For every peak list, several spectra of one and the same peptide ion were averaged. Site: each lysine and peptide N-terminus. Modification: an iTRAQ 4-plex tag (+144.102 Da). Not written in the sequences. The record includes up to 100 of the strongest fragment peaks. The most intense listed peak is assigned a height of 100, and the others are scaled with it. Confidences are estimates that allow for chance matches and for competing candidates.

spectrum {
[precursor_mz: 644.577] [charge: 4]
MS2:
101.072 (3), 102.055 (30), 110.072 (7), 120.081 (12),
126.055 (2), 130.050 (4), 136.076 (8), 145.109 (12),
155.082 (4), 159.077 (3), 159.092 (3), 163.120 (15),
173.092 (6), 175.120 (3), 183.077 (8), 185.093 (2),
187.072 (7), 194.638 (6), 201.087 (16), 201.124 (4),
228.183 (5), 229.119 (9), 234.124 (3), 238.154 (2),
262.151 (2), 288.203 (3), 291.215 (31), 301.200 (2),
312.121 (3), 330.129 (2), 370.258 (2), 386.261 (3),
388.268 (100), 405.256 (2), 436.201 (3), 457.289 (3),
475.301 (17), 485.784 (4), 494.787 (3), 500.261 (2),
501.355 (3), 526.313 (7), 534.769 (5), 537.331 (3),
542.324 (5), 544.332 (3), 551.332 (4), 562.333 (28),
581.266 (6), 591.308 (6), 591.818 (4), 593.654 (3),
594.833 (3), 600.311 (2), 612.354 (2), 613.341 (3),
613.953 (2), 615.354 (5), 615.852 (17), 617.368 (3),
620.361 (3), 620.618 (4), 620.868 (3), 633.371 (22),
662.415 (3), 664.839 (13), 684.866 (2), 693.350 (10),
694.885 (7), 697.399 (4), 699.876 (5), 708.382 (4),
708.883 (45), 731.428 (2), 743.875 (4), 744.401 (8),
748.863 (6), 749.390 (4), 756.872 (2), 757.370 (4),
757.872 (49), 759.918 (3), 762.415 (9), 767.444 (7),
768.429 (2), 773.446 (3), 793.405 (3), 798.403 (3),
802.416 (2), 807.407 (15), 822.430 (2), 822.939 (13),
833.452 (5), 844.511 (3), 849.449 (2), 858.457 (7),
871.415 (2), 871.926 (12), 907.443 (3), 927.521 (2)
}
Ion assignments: 102.055 imm E | 145.109 tag ion | 159.077 AS internal | 173.092 EA-CO internal | 183.077 EA-H2O internal | 185.093 SP internal | 187.072 EG internal | 194.638 y2^2 | 201.087 EA internal | 201.124 SL internal | 229.119 EV internal | 238.154 y3^2 | 291.215 y1 | 312.121 EAE-H2O internal | 330.129 EAE internal | 370.258 y2-H2O | 388.268 y2 | 457.289 y3-H2O | 475.301 y3 | 494.787 b8-H3PO4^2 | 500.261 b7^2 | 534.769 b8-H2O^2 | 551.332 b9-H3PO4^2 | 562.333 y4 | 591.308 b9-H2O^2 | 591.818 b9-H2O^2 M+1 | 615.354 y5-H2O | 615.852 b10-H3PO4^2 | 633.371 y5 | 662.415 b4 | 664.839 b10^2 | 693.350 b11^2 | 708.883 b12-H3PO4^2 | 731.428 b5-H3PO4 | 744.401 y6-H2O | 748.863 b12-H2O^2 | 757.872 b12^2 | 762.415 y6 | 798.403 b13-H2O^2 | 807.407 b13^2 | 822.939 b14-H3PO4^2 | 833.452 y7 | 844.511 b6-H3PO4 | 858.457 b15-H3PO4^2 | 871.926 b14^2 | 907.443 b15^2
Putative IDs:
  SSKAS[Phospho]LGSLEGEVEAEASSPK (confidence 0.65)
  SSKASLGS[Phospho]LEGEVEAEASSPK (confidence 0.25)
The site of the modification is ambiguous.

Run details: Sample organism: Mus musculus. Fragmentation was done with HCD.